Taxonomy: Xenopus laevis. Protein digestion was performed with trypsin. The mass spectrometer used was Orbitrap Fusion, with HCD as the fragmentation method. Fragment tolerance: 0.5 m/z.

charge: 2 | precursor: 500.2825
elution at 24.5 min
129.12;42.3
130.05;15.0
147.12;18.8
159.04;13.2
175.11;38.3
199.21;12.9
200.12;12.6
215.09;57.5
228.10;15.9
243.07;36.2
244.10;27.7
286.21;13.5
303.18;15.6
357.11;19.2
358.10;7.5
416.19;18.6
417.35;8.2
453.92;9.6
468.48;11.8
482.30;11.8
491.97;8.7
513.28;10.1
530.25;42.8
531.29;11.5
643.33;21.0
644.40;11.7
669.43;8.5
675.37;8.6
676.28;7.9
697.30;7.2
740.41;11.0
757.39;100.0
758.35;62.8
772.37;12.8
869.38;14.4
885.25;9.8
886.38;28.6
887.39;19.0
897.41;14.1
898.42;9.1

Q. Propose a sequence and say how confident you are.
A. LENLNIQR
Probability: 0.99

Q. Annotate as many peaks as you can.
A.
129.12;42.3 [unassigned]
130.05;15.0 [unassigned]
147.12;18.8 [unassigned]
159.04;13.2 [unassigned]
175.11;38.3 [y1]
199.21;12.9 [unassigned]
200.12;12.6 [unassigned]
215.09;57.5 [a2]
228.10;15.9 [unassigned]
243.07;36.2 [b2]
244.10;27.7 [unassigned]
286.21;13.5 [unassigned]
303.18;15.6 [y2]
357.11;19.2 [b3]
358.10;7.5 [unassigned]
416.19;18.6 [y3]
417.35;8.2 [unassigned]
453.92;9.6 [unassigned]
468.48;11.8 [unassigned]
482.30;11.8 [unassigned]
491.97;8.7 [unassigned]
513.28;10.1 [unassigned]
530.25;42.8 [y4]
531.29;11.5 [y4 13C]
643.33;21.0 [y5]
644.40;11.7 [y5 13C]
669.43;8.5 [unassigned]
675.37;8.6 [unassigned]
676.28;7.9 [unassigned]
697.30;7.2 [b6]
740.41;11.0 [unassigned]
757.39;100.0 [y6]
758.35;62.8 [y6 13C]
772.37;12.8 [unassigned]
869.38;14.4 [y7-17]
885.25;9.8 [unassigned]
886.38;28.6 [y7]
887.39;19.0 [y7 13C]
897.41;14.1 [unassigned]
898.42;9.1 [unassigned]

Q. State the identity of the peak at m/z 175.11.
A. At m/z 175.11: y1, corresponding to the last residue (R), charge 1+.

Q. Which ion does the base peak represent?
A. Peak m/z 757.39 -> y6: the last 6 residues (NLNIQR), charge 1+.